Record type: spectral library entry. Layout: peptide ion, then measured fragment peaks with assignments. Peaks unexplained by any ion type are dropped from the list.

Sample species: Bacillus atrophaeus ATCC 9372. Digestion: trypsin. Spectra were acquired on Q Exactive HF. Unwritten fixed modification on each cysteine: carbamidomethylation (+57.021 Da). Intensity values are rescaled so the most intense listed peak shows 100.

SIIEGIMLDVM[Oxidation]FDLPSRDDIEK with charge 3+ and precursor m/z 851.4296
199.180	31	internal II-CO
201.123	100	b2
215.138	20	internal IE-CO
217.135	13	internal IM-CO
227.175	21	internal II
243.133	44	internal IE
245.131	17	internal IM
258.144	18	y2-H2O
276.154	14	y2
300.153	49	internal IEG
314.206	28	b3
360.156	16	internal MLD
389.239	17	y3
472.275	11	a5
482.260	19	b5-H2O
500.268	22	b5
758.879	11	y13-CH4SO++
790.883	25	y13++
848.393	23	y14++
904.937	22	y15++
905.440	32	y15++ isotope
938.455	25	y16-CH4SO++
959.479	54	y8
970.458	54	y16++
1023.513	31	y18-CH4SO++
1027.002	12	y17++
1055.516	38	y18++
1056.018	55	y18++ isotope
1072.560	58	y9
1120.019	20	y19++
1144.570	12	y20-CH4SO++
1176.573	17	y20++
1187.594	17	y10
1481.673	14	y12
1482.673	15	y12 isotope
Estimated confidence: firm